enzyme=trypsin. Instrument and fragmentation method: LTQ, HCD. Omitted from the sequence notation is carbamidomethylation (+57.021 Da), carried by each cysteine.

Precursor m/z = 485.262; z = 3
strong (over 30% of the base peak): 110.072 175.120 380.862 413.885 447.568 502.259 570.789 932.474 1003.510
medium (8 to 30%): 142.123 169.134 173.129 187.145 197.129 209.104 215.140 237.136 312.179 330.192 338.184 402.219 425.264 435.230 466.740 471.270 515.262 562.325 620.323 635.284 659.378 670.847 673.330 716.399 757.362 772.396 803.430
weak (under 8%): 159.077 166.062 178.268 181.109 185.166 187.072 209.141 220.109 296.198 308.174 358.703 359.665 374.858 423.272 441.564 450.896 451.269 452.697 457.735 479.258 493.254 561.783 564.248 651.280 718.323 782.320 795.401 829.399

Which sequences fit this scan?
ITVHAESGPHLHR - high

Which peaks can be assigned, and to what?
y10++ (570.789) | y10+++ (380.862) | y9++ (502.259) | y9+ (1003.510) | y12+++ (447.568) | imm. H (110.072) | y1+ (175.120) | y11+++ (413.885) | y8+ (932.474) | y3+ (425.264) | y7++ (402.219) | y11++ (620.323) | y7+ (803.430) | b2-H2O+ (197.129) | a2+ (187.145) | y2+ (312.179) | b2+ (215.140) | int(VH) (237.136) | y12++ (670.847) | int(HA) (209.104) | y4+ (562.325) | y5++ (330.192) | int(TVH) (338.184) | y5+ (659.378) | b10++ (515.262) | y6+ (716.399) | y8++ (466.740) | y10-H2O++ (561.783) | y8-H2O++ (457.735) | int(VH-CO) (209.141) | b3-H2O+ (296.198) | int(VHA) (308.174) | b8+ (795.401) | y6++ (358.703) | y9-H2O++ (493.254) | b4+ (451.269) | a4+ (423.272) | parent-H2O+++ (479.258) | int(HA-CO) (181.109)